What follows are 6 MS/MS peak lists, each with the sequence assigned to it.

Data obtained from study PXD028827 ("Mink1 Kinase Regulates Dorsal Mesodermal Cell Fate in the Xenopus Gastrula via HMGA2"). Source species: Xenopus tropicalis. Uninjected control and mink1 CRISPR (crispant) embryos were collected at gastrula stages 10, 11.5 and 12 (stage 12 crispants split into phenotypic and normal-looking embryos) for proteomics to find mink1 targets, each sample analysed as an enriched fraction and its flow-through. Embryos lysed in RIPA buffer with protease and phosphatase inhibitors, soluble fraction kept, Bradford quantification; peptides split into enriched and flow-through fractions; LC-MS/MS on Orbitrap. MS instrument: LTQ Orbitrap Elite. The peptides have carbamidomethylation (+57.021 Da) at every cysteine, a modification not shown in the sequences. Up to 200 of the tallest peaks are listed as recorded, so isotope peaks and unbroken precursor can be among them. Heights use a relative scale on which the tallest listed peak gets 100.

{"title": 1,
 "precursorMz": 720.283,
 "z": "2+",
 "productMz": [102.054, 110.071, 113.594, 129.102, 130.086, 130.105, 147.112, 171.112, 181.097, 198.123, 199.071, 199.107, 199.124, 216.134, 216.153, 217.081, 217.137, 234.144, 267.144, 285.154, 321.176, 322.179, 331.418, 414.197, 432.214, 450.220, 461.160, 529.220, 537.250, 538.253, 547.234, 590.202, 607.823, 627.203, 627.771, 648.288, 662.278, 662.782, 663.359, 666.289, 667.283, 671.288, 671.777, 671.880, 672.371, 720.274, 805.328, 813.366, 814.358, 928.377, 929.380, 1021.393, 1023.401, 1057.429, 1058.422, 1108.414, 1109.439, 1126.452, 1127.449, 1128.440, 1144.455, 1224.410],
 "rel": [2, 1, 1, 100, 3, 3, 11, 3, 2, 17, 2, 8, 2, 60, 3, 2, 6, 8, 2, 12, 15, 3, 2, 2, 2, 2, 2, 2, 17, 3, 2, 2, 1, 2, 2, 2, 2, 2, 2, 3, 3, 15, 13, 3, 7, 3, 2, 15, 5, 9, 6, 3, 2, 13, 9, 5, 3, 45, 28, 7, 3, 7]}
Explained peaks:
| m/z | ion |
|---|---|
| 102.054 | E immonium |
| 129.102 | y1-H2O |
| 130.086 | y1-NH3 |
| 130.105 | y1-H2O+i |
| 147.112 | y1 |
| 198.123 | b2-H2O |
| 199.071 | internal ES-H2O |
| 199.107 | b2-NH3 |
| 199.124 | b2-H2O+i |
| 216.134 | b2 |
| 217.081 | internal ES |
| 217.137 | b2+i |
| 234.144 | y2 |
| 285.154 | b3-H3PO4 |
| 321.176 | y3 |
| 322.179 | y3+i |
| 414.197 | b4-H3PO4 |
| 432.214 | y4-H2O |
| 450.220 | y4 |
| 529.220 | y9²⁺ |
| 537.250 | y5 |
| 538.253 | y5+i |
| 627.203 | b5 |
| 627.771 | y11-H3PO4²⁺ |
| 648.288 | y6-H2O |
| 666.289 | y6 |
| 671.288 | prec-H3PO4²⁺ |
| 720.274 | prec²⁺ |
| 805.328 | b7-H3PO4 |
| 813.366 | y7 |
| 814.358 | y7+i |
| 928.377 | y8 |
| 929.380 | y8+i |
| 1021.393 | b9-H3PO4 |
| 1057.429 | y9 |
| 1058.422 | y9+i |
| 1126.452 | y10-H3PO4 |
| 1127.449 | y10-H3PO4+i |
| 1128.440 | y10-H3PO4+2i |
| 1224.410 | y10 |
Plausible peptides: {"SKS[Phospho]EDFESESSK": "confident, 98%"}
Elemental formula: C55H87N14O29P; Bond coverage: 10 of 11

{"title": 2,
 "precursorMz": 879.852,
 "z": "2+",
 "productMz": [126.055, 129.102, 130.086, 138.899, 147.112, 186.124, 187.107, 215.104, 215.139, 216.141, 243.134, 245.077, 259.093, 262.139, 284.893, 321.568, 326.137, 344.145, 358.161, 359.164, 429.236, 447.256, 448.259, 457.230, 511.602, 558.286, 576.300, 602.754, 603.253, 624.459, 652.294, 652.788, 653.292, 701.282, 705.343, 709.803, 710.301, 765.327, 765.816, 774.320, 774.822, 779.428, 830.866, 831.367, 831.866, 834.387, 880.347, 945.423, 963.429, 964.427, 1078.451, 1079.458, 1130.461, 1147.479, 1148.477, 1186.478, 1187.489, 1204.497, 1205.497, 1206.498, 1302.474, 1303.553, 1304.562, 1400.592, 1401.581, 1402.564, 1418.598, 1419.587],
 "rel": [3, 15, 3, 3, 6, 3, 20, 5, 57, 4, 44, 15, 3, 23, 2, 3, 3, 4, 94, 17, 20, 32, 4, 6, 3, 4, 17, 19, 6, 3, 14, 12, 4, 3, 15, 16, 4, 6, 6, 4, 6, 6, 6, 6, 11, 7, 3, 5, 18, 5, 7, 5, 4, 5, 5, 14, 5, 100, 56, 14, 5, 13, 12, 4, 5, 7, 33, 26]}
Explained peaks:
| m/z | ion |
|---|---|
| 129.102 | y1-H2O |
| 130.086 | y1-NH3 |
| 147.112 | y1 |
| 186.124 | internal GK |
| 187.107 | internal DV-CO |
| 215.104 | internal DV |
| 215.139 | a2 |
| 216.141 | a2+i |
| 243.134 | b2 |
| 245.077 | internal ED |
| 259.093 | internal EE |
| 262.139 | y2 |
| 326.137 | internal EDV-H2O |
| 344.145 | internal EDV |
| 358.161 | b3 |
| 359.164 | b3+i |
| 429.236 | a4 |
| 447.256 | y4 |
| 448.259 | y4+i |
| 457.230 | b4 |
| 558.286 | y5-H2O |
| 576.300 | y5 |
| 602.754 | y11-H3PO4²⁺ |
| 603.253 | y11-H3PO4²⁺+i |
| 652.294 | y12-H3PO4²⁺ |
| 652.788 | y12-H3PO4²⁺+i |
| 653.292 | y12-H3PO4²⁺+2i |
| 701.282 | y12²⁺ |
| 705.343 | y6 |
| 709.803 | y13-H3PO4²⁺ |
| 710.301 | y13-H3PO4²⁺+i |
| 774.320 | y14-H3PO4²⁺ |
| 774.822 | y14-H3PO4²⁺+i |
| 830.866 | prec-H3PO4²⁺ |
| 831.367 | prec-H3PO4²⁺+i |
| 831.866 | prec-H3PO4²⁺+2i |
| 834.387 | y7 |
| 945.423 | y8-H2O |
| 963.429 | y8 |
| 964.427 | y8+i |
| 1078.451 | y9 |
| 1079.458 | y9+i |
| 1147.479 | y10-H3PO4 |
| 1148.477 | y10-H3PO4+i |
| 1204.497 | y11-H3PO4 |
| 1205.497 | y11-H3PO4+i |
| 1206.498 | y11-H3PO4+2i |
| 1302.474 | y11 |
| 1303.553 | y12-H3PO4 |
| 1304.562 | y12-H3PO4+i |
| 1418.598 | y13-H3PO4 |
| 1419.587 | y13-H3PO4+i |
Plausible peptides: {"IEDVGS[Phospho]DEEEEGKDK": "confident, 99%"}
Elemental formula: C67H108N17O36P; Bond coverage: 11 of 14

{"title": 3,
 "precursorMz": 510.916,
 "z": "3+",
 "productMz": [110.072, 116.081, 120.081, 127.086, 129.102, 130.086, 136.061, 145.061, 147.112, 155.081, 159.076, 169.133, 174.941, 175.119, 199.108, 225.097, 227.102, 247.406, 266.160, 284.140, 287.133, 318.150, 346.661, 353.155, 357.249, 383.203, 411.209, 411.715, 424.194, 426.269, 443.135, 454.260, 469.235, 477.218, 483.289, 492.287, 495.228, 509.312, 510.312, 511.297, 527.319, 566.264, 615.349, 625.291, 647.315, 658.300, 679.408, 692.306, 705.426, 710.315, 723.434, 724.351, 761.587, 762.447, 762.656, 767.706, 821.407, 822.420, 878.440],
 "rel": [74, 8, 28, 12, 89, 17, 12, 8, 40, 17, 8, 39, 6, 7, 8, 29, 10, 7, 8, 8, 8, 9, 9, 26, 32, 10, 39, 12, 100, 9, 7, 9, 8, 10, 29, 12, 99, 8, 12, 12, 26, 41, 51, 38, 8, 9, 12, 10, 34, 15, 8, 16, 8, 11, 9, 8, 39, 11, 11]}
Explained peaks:
| m/z | ion |
|---|---|
| 110.072 | H immonium |
| 127.086 | internal GP-CO |
| 129.102 | y1-H2O |
| 130.086 | y1-NH3 |
| 145.061 | internal SG |
| 147.112 | y1 |
| 155.081 | internal GP |
| 159.076 | internal AS |
| 225.097 | b2 |
| 287.133 | internal SQA |
| 318.150 | b7-H2O²⁺ |
| 346.661 | b8-H2O²⁺ |
| 353.155 | b3 |
| 357.249 | y3 |
| 411.209 | y7²⁺ |
| 411.715 | y7²⁺+i |
| 424.194 | b4 |
| 426.269 | y4-H3PO4 |
| 477.218 | b5-H2O |
| 495.228 | b5 |
| 527.319 | y5-H3PO4 |
| 566.264 | b6 |
| 625.291 | y5 |
| 692.306 | b8-H2O |
| 710.315 | b8 |
| 723.434 | y7-H3PO4 |
| 724.351 | y6 |
| 821.407 | y7 |
| 822.420 | y7+i |
| 878.440 | y8 |
Plausible peptides: {"HSQAAASGPVTS[Phospho]PIK": "fairly confident, 95%"}
Elemental formula: C62H104N19O24P; Bond coverage: 11 of 14

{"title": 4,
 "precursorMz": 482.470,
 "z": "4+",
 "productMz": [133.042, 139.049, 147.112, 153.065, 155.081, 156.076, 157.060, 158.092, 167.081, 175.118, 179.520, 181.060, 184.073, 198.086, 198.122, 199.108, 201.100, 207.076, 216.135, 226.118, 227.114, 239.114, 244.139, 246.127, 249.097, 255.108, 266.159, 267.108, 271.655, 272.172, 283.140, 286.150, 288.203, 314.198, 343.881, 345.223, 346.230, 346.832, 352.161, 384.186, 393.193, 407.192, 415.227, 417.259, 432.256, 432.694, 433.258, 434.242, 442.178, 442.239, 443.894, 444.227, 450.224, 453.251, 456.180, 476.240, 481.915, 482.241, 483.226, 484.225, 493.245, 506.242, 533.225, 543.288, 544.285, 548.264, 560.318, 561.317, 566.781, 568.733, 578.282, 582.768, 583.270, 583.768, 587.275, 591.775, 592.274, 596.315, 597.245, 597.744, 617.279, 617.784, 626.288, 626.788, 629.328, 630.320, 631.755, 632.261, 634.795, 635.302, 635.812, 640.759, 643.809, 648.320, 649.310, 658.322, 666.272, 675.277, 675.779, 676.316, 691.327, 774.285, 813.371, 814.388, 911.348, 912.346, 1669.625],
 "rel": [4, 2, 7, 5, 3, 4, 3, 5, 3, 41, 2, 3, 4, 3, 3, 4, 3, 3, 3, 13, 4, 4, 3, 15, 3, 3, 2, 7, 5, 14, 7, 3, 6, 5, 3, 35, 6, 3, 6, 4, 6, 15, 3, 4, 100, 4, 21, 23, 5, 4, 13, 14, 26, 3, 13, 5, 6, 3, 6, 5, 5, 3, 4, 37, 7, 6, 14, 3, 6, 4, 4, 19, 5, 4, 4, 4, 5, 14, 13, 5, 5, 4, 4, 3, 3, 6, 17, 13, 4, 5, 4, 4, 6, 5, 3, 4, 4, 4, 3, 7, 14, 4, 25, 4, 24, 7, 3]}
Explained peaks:
| m/z | ion |
|---|---|
| 155.081 | internal PG |
| 158.092 | y1-NH3 |
| 175.118 | y1 |
| 226.118 | internal PGA |
| 227.114 | b2-NH3 |
| 239.114 | internal EH-CO |
| 244.139 | b2 |
| 249.097 | internal EH-H2O |
| 267.108 | internal EH |
| 271.655 | y5-H2O²⁺ |
| 283.140 | internal PGAG |
| 288.203 | y2 |
| 345.223 | y3 |
| 346.230 | y3+i |
| 407.192 | b7-H3PO4²⁺ |
| 415.227 | y4-NH3 |
| 432.256 | y4 |
| 433.258 | y4+i |
| 450.224 | b4-H3PO4 |
| 456.180 | b7²⁺ |
| 543.288 | y5-NH3 |
| 544.285 | y5-NH3+i |
| 548.264 | b11-H3PO4²⁺ |
| 560.318 | y5 |
| 561.317 | y5+i |
| 568.733 | b10²⁺ |
| 591.775 | b12-H3PO4²⁺ |
| 592.274 | b12-H3PO4²⁺+i |
| 597.245 | b11²⁺ |
| 597.744 | b11²⁺+i |
| 629.328 | y6-H2O |
| 630.320 | y6-NH3 |
| 631.755 | b12-H2O²⁺ |
| 632.261 | b12-H2O²⁺+i |
| 640.759 | b12²⁺ |
| 675.277 | b13-H2O²⁺ |
| 675.779 | b13-H2O²⁺+i |
| 676.316 | b6-H3PO4 |
| 774.285 | b6 |
| 813.371 | b7-H3PO4 |
| 814.388 | b7-H3PO4+i |
| 911.348 | b7 |
| 912.346 | b7+i |
Plausible peptides: {"SRHS[Phospho]PEHPGAGSSQSGLR": "fairly confident, 95%"}
Elemental formula: C74H120N29O30P; Bond coverage: 11 of 17; Species: Xenopus tropicalis

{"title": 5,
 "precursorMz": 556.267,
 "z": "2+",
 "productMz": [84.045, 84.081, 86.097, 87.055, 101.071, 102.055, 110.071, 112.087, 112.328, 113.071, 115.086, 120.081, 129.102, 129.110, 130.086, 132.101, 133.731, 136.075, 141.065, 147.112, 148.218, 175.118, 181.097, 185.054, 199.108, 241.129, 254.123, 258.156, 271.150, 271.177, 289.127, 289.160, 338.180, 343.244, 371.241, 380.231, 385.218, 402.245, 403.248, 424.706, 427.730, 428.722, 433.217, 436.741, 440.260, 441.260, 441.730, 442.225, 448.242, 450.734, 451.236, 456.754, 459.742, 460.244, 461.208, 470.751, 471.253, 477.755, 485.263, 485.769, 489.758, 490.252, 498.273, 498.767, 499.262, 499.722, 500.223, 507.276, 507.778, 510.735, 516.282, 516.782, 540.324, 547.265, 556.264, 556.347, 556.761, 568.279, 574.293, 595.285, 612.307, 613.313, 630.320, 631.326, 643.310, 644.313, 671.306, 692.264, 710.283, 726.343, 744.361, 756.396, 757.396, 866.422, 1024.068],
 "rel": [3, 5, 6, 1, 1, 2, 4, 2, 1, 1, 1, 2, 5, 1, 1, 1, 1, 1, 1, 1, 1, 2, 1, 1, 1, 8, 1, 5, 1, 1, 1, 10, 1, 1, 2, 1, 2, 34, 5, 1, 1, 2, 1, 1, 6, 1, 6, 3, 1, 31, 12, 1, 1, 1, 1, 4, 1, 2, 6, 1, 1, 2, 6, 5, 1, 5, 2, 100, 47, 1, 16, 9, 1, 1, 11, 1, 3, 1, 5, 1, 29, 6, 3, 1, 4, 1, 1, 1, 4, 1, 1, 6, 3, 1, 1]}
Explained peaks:
| m/z | ion |
|---|---|
| 86.097 | L/I immonium |
| 87.055 | N immonium |
| 112.087 | R-NH3 immonium |
| 129.110 | R immonium |
| 132.101 | y1 |
| 241.129 | b2-NH3 |
| 258.156 | b2 |
| 271.150 | internal NR |
| 271.177 | y2-NH3 |
| 289.127 | b5-H2O²⁺ |
| 343.244 | a3 |
| 371.241 | b3 |
| 385.218 | y3-NH3 |
| 402.245 | y3 |
| 403.248 | y3+i |
| 440.260 | b4-H3PO4 |
| 441.260 | b4-H3PO4+i |
| 441.730 | b8-H3PO4²⁺ |
| 442.225 | b8-H3PO4²⁺+i |
| 456.754 | y8-H3PO4²⁺ |
| 499.262 | y4-H2O |
| 507.276 | prec-H3PO4²⁺ |
| 507.778 | prec-H3PO4²⁺+i |
| 547.265 | prec-H2O²⁺ |
| 556.264 | prec²⁺ |
| 556.761 | prec²⁺+i |
| 574.293 | y5 |
| 612.307 | b6-H3PO4 |
| 613.313 | b6-H3PO4+i |
| 643.310 | y6-H3PO4 |
| 644.313 | y6-H3PO4+i |
| 710.283 | b6 |
| 756.396 | y7-H3PO4 |
| 757.396 | y7-H3PO4+i |
Plausible peptides: {"TRLS[Phospho]GDNRL": "confident, 99%"}
Elemental formula: C41H75N16O18P; Bond coverage: 5 of 8

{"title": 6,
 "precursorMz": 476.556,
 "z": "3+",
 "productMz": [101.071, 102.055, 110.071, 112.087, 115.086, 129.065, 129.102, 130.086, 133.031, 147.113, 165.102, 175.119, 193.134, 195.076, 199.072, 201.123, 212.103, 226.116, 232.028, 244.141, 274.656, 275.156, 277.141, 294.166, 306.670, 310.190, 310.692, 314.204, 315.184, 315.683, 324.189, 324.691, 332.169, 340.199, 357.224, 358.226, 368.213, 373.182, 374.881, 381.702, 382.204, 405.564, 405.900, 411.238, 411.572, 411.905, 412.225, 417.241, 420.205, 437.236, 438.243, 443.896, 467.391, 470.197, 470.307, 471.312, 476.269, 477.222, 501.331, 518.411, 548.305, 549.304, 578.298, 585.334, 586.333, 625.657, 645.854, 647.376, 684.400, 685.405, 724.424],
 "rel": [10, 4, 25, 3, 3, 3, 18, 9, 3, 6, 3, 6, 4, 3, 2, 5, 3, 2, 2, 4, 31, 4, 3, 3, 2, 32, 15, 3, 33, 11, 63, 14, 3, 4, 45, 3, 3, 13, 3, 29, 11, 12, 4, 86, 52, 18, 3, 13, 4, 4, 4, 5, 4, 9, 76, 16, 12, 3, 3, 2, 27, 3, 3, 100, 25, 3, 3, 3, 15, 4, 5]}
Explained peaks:
| m/z | ion |
|---|---|
| 110.071 | H immonium |
| 112.087 | R-NH3 immonium |
| 175.119 | y1 |
| 244.141 | y2-H3PO4 |
| 274.656 | b5-H3PO4²⁺ |
| 275.156 | b5-H3PO4²⁺+i |
| 277.141 | b2-NH3 |
| 294.166 | b2 |
| 324.189 | b6-H3PO4²⁺ |
| 324.691 | b6-H3PO4²⁺+i |
| 357.224 | y3-H3PO4 |
| 358.226 | y3-H3PO4+i |
| 373.182 | b6²⁺ |
| 381.702 | b7-H3PO4²⁺ |
| 382.204 | b7-H3PO4²⁺+i |
| 420.205 | b4-H3PO4 |
| 443.896 | prec-H3PO4³⁺ |
| 470.307 | y4-H3PO4 |
| 471.312 | y4-H3PO4+i |
| 548.305 | b5-H3PO4 |
| 549.304 | b5-H3PO4+i |
| 578.298 | b10-H3PO4²⁺ |
| 585.334 | y5-H3PO4 |
| 586.333 | y5-H3PO4+i |
| 647.376 | b6-H3PO4 |
| 684.400 | y6-H3PO4 |
| 685.405 | y6-H3PO4+i |
Plausible peptides: {"HRGS[Phospho]KVDLLS[Phospho]R": "confident, 99%"}
Elemental formula: C53H96N20O22P2; Bond coverage: 3 of 10